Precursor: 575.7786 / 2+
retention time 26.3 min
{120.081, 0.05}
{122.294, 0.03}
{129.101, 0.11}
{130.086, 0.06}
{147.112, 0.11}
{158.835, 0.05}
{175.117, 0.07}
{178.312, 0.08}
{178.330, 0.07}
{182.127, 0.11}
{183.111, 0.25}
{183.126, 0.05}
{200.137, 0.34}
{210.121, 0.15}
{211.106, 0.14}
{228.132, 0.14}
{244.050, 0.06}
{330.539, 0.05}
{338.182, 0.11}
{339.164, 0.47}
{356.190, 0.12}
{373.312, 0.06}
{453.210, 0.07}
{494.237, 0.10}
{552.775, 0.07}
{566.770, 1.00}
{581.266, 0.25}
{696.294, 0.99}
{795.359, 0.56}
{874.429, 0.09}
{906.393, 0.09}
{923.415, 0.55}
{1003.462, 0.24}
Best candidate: QVQVDSMTSR - firm, 99%
Molecular formula: C45H79N15O18S
Precursor error: -1.9 ppm
Matched intensity: 77%
Bond coverage: 6 of 9
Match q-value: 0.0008
Neutral mass: 1149.543 Da
Residues the ladder does not order: Q1-V2, M7-S9
Peak annotations: {"175.117": "y1", "494.237": "y4", "581.266": "y5", "696.294": "y6", "795.359": "y7", "923.415": "y8", "228.132": "b2", "356.190": "b3", "906.393": "y8-NH3", "453.210": "y8-H2O^2", "210.121": "b2-H2O", "211.106": "b2-NH3", "338.182": "b3-H2O", "339.164": "b3-NH3", "200.137": "a2", "566.770": "prec-H2O^2"}

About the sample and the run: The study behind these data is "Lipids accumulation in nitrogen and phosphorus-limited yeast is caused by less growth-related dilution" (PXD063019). Species listed for the study: Yarrowia lipolytica and Rhodotorula toruloides. Sample conditions: strain: IFO0880; material: cells; method: label-free data-dependent acquisition, Orbitrap Fusion Lumos. Protein digestion was performed with trypsin. Fragmentation was carried out by HCD.